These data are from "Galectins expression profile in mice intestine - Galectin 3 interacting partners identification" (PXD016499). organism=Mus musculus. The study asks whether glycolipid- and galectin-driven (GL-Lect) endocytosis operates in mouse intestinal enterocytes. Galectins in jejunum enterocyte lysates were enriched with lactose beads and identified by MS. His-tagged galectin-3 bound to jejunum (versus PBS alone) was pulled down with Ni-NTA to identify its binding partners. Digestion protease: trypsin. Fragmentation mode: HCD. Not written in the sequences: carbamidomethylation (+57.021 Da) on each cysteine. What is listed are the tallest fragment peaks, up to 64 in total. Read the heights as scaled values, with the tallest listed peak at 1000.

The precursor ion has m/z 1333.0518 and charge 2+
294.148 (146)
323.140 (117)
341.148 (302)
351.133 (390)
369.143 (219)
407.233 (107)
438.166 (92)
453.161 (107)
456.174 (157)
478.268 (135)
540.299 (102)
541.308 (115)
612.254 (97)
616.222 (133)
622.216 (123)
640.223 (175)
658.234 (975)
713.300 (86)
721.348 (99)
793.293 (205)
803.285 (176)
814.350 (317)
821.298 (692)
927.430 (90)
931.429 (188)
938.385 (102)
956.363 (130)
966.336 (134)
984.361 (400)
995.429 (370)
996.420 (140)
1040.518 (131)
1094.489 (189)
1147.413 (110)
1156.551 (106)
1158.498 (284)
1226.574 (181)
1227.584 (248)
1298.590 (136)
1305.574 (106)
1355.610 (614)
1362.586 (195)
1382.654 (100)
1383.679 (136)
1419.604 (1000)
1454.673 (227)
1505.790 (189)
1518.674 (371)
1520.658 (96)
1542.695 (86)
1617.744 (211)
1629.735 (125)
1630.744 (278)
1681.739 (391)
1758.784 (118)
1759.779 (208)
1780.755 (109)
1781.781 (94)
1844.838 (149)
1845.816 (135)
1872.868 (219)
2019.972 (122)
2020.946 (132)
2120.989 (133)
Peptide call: [Acetyl]-YYSSDYYYVGGFYGGCNEALM[Oxidation]K
Confidence in the match: fairly high
Chemical formula: C122H161N25O39S2; Calculated mass: 2664.0825 Da; Mass error: +2.5 ppm; Share of listed intensity explained: 64%; Bond coverage: 15 of 21; Protein: Dipeptidyl peptidase 1 (Ctsc, P97821); Protein positions: 339-360; Taxon: Mus musculus; Neutral mass: 2664.089 Da; Stretches of unproven order: Y1-Y2, S4-D5, G14-C16, N17-E18, M21-K22
What each peak is: 294.148 [y2]; 341.148 [a2]; 351.133 [b2-H2O]; 369.143 [b2]; 407.233 [y3]; 438.166 [b3-H2O]; 453.161 [int(YSSD)]; 456.174 [b3]; 478.268 [y4]; 640.223 [b5-H2O]; 658.234 [b5]; 721.348 [y6]; 803.285 [b6-H2O]; 821.298 [b6]; 931.429 [y9-CH4SO]; 956.363 [a7]; 984.361 [b7]; 995.429 [y9]; 1094.489 [y10-CH4SO]; 1147.413 [b8]; 1158.498 [y10]; 1298.590 [y12-CH4SO]; 1305.574 [y11]; 1355.610 [y13-CH4SO]; 1362.586 [y12]; 1419.604 [y13]; 1454.673 [y14-CH4SO]; 1518.674 [y14]; 1617.744 [y15-CH4SO]; 1681.739 [y15]